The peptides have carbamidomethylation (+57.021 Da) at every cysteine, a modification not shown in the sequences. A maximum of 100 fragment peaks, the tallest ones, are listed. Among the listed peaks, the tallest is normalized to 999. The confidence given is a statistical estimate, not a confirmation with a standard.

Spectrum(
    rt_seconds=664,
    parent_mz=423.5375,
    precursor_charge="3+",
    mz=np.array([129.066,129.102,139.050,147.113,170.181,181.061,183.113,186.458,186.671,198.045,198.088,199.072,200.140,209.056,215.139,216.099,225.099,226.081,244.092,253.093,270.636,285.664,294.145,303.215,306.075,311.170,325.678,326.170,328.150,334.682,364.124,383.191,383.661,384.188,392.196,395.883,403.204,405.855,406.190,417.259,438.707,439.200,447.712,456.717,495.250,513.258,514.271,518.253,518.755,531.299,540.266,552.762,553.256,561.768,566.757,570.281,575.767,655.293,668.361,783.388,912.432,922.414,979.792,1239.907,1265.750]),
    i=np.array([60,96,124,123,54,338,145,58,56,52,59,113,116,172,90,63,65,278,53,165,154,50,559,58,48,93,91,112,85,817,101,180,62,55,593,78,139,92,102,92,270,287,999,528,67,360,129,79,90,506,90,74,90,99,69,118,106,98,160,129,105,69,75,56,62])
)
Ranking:
- ENLEDHNNRK: 99%
Modified residues: none
Calculated monoisotopic mass: 1267.5905 Da
Mass error: +0.1 ppm
Cleavages seen: 9 of 9
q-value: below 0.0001
Taxon: Trichoplusia ni
Observed mass: 1267.591 Da
Residues the ladder does not order: none
Identified fragments: y1 at 147.113 | y2 at 303.215 | y3 at 417.259 | y4 at 531.299 | y5 at 668.361 | y5 2+ at 334.682 | y6 at 783.388 | y6 2+ at 392.196 | y7 at 912.432 | y7 2+ at 456.717 | y8 2+ at 513.258 | y9 2+ at 570.281 | b2 at 244.092 | y1-H2O at 129.102 | y4-NH3 at 514.271 | y5-NH3 2+ at 326.170 | y6-H2O 2+ at 383.191 | y7-H2O 2+ at 447.712 | y9-NH3 2+ at 561.768 | b2-H2O at 226.081 | a2 at 216.099 | int DH-CO at 225.099 | int DH at 253.093

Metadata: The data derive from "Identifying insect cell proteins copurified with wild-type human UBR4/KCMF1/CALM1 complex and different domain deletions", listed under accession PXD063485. Source organism: Trichoplusia ni. Sample conditions: strain: High Five cells; material: purified recombinant human UBR4/KCMF1/CALM1 complex with copurified insect proteins; extract: HisTrap affinity and size-exclusion purification. The digestion used trypsin. Instrument: Orbitrap Exploris 480; fragmentation: HCD.